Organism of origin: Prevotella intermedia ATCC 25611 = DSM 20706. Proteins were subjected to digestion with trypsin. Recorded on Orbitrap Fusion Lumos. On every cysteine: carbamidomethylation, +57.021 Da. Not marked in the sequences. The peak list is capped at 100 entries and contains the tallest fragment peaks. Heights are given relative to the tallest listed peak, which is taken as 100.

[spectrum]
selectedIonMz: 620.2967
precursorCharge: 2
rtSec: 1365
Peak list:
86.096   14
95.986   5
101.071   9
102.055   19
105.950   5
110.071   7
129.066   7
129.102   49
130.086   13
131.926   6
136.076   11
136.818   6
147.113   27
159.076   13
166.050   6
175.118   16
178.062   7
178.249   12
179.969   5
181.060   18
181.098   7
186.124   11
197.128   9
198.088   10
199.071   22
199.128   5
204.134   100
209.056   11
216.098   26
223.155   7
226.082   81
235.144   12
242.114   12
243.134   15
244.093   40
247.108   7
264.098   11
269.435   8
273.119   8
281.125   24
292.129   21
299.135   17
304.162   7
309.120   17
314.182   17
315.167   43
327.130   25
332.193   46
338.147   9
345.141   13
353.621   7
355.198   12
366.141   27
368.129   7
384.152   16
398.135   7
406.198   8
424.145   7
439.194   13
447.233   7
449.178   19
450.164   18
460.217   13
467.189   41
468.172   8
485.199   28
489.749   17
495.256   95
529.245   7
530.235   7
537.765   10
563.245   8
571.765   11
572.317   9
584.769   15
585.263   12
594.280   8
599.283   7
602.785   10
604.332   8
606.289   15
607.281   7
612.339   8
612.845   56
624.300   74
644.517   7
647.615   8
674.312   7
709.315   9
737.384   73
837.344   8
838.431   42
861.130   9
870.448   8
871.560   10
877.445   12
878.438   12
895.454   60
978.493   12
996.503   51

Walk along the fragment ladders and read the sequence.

From precursor m/z 620.2967 and charge 2+, the neutral mass comes to 1238.579 Da.

y-ion series, C-terminus onward, starting at 19.018 (water plus a proton):
y1 147.113: +128.095 = K
y2 204.134: +57.021 = G
y3 332.193: +128.059 = Q
y4 495.256: +163.063 = Y
y5 624.300: +129.044 = a mass that would fit E
y6 737.384: +113.084 = L/I
y7 838.431: +101.047 = T
y8 895.454: +57.023 = G
y9 996.503: +101.049 = T
Gap from the last y ion to MH+: 243.08 = a gap, perhaps D + Q, or E + N, or G + W

With a proton (1.007) as the starting point, the b ladder from the N-terminus reads:
b2 244.093: +243.086 = a gap, perhaps D + Q, or E + N, or G + W
b3 345.141: +101.048 = T

Putting the steps together: [gap 243.086]TGTL[gap 129.044]YQGK. This is not a full sequence. Mass does not tell L from I, so L stands for either.

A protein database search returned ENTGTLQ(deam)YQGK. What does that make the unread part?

243.086 Da is EN, whose residues add up to 243.086.
129.044 Da is Q(deam), whose residues add up to 129.043.
Calculated mass 1238.578 Da; observed 1238.579 Da.

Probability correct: 0.99
Peak identities:
| m/z | ion |
|---|---|
| 147.11 | y1 |
| 204.13 | y2 |
| 332.19 | y3 |
| 495.26 | y4 |
| 624.30 | y5 |
| 737.38 | y6 |
| 838.43 | y7 |
| 895.45 | y8 |
| 996.50 | y9 |
| 244.09 | b2 |
| 345.14 | b3 |
| 129.10 | y1-H2O |
| 130.09 | y1-NH3 |
| 186.12 | y2-H2O |
| 314.18 | y3-H2O |
| 315.17 | y3-NH3 |
| 877.45 | y8-H2O |
| 978.49 | y9-H2O |
| 489.75 | y9-H2O++ |
| 226.08 | b2-H2O |
| 327.13 | b3-H2O |
| 384.15 | b4-H2O |
| 485.20 | b5-H2O |
| 102.06 | a1 |
| 216.10 | a2 |
| 159.08 | internal TG |
| 243.13 | internal LQ(deam) |
| 273.12 | internal NTG |
| 292.13 | internal YQ |
| 406.20 | internal LQ(deam)Y |
| 86.10 | immonium L/I |
| 101.07 | immonium Q |
| 136.08 | immonium Y |